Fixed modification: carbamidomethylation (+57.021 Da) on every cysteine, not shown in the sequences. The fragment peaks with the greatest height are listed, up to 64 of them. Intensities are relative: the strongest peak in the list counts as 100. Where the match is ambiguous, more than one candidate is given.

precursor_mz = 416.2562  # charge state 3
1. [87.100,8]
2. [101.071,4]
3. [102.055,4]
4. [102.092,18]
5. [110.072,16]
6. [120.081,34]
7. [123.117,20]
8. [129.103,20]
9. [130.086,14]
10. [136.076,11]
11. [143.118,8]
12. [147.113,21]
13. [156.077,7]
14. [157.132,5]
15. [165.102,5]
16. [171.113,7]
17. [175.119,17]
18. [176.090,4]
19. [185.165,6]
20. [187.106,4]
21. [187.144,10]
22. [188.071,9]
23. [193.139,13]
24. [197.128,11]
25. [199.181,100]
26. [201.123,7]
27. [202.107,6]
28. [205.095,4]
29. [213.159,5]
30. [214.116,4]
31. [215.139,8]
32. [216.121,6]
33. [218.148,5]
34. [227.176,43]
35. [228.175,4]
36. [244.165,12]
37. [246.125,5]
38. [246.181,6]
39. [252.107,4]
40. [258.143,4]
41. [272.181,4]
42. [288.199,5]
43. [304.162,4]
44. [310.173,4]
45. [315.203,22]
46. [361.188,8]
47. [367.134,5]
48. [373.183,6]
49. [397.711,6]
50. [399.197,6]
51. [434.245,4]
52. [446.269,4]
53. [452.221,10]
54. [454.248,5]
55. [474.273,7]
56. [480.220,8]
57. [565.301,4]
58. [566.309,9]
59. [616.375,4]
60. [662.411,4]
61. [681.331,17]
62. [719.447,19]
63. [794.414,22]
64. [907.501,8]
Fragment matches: y1 +K 147.113; y2 +A 218.148; y3 +P 315.203; y5 +NH 566.309; y6 +D 681.331; y7 +L 794.414; y7++ 397.711; y8 +L 907.501; b2 +IL 227.176; y1-H2O 129.103; y1-NH3 130.086; y2-NH3 201.123; a2 199.181; NH internal 252.107; DNH internal 367.134; LDNH internal 480.220; immonium H 110.072
Likeliest peptide: ILLLLDNHPAK [very high]
Modified residues: none; Error: +1.8 ppm; Matched intensity: 47%; Bond coverage: 8 of 10; From protein: SWI/SNF chromatin-remodeling accessory subunit 2 (swsn-2.2, O02101); Taxon: Caenorhabditis elegans; Stretches of unproven order: N7-H8

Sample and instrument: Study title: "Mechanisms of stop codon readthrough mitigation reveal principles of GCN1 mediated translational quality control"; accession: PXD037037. The study covers Caenorhabditis elegans and Homo sapiens. The peptides come from proteins digested with trypsin. The instrument in this experiment was Q Exactive HF; ions were fragmented by HCD.